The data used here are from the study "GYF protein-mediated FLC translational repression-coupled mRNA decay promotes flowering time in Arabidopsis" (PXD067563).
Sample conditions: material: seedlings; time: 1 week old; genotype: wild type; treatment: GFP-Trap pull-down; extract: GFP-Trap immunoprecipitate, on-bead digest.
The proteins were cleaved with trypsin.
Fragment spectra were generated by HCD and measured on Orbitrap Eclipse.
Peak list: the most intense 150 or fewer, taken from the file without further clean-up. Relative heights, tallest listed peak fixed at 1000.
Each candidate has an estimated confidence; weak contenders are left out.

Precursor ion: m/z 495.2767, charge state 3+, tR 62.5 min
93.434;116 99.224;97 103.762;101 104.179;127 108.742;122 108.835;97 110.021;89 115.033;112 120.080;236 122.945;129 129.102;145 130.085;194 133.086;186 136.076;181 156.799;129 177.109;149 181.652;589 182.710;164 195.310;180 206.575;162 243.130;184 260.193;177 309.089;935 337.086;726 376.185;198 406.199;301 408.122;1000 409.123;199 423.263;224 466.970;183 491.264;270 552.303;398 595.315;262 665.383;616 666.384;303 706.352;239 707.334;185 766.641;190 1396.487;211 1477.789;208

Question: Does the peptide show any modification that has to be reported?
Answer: No modification to report.

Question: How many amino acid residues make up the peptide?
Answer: It has 12 residues.

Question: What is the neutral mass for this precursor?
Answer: 1482.808 Da, calculated as (m/z − 1.00728) × 3.

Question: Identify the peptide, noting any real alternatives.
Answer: KTNFSQILEYIK (99%)

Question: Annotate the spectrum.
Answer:
| m/z | ion |
|---|---|
| 120.080 | imm(F) |
| 129.102 | y1-H2O+ |
| 130.085 | y1-NH3+ |
| 136.076 | imm(Y) |
| 260.193 | y2+ |
| 406.199 | int(LEY) |
| 423.263 | y3+ |
| 491.264 | b4+ |
| 552.303 | y4+ |
| 665.383 | y5+ |
| 666.384 | y5+ M+1 |
| 706.352 | b6+ |

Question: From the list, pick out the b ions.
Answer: b4 and b6.

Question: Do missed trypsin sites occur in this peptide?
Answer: 1 missed: after K1.

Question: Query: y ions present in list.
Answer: y2, y3, y4 and y5.

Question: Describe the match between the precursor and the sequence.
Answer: Theoretical m/z 495.2767; mass error 0.0 ppm.